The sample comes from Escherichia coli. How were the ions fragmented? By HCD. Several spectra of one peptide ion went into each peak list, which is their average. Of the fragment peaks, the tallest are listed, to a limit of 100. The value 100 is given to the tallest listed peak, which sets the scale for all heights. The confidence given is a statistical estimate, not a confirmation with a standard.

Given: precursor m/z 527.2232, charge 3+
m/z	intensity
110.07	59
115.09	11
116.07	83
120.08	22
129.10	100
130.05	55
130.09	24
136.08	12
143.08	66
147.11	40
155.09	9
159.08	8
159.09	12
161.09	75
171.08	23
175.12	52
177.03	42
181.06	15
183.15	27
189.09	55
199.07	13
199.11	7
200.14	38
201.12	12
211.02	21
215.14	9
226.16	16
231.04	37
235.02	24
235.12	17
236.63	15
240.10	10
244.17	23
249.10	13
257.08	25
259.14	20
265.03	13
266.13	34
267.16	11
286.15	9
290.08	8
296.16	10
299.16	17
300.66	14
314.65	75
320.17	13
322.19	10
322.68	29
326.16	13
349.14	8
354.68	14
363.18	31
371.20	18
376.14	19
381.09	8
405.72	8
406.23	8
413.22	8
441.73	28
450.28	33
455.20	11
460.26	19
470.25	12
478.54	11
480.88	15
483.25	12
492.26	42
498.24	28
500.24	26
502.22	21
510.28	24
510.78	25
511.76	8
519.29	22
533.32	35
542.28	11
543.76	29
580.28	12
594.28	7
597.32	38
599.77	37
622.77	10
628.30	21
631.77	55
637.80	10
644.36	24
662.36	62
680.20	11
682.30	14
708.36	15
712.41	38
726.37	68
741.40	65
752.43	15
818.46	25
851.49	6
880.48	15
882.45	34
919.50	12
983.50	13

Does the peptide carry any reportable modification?
Yes. Present: glutathionylation on C3 and oxidation on M8.

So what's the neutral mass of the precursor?
Neutral mass = 3 × (m/z − 1.00728) = 1578.648 Da.

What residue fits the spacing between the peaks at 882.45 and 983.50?
With a residue mass of 101.05, threonine (T) matches the gap of 101.05.

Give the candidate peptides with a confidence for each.
STC(gsh)TGVEM(ox)FRK
Estimated confidence: very high

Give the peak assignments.
imm(F) = 120.08, y1-H2O = 129.10, y1-NH3 = 130.09, y1 = 147.11, a2 = 161.09, b2-H2O = 171.08, b2 = 189.09, y4-CH4SO 2+ = 267.16, y4 2+ = 299.16, y5-H2O 2+ = 354.68, y6 2+ = 413.22, y7 2+ = 441.73, y3 = 450.28, y8-CH4SO 2+ = 460.26, y8-H2O 2+ = 483.25, y8 2+ = 492.26, y4-CH4SO = 533.32, y4 = 597.32, y5-CH4SO = 662.36, b4-H2O = 680.20, y5-H2O = 708.36, y5 = 726.37, y7-CH4SO = 818.46, y7 = 882.45, y8-CH4SO = 919.50, y8 = 983.50

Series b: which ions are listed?
b2.

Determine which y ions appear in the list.
y1, y3, y4, y5, y6, y7 and y8.

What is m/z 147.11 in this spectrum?
The peak at m/z 147.11 is the ion y1, which here means the last residue (K), charge 1+.

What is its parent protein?
Elongation factor Tu 2 (tufB, P0CE48), residues 254 to 264; it is shared, with other genes numbering 1.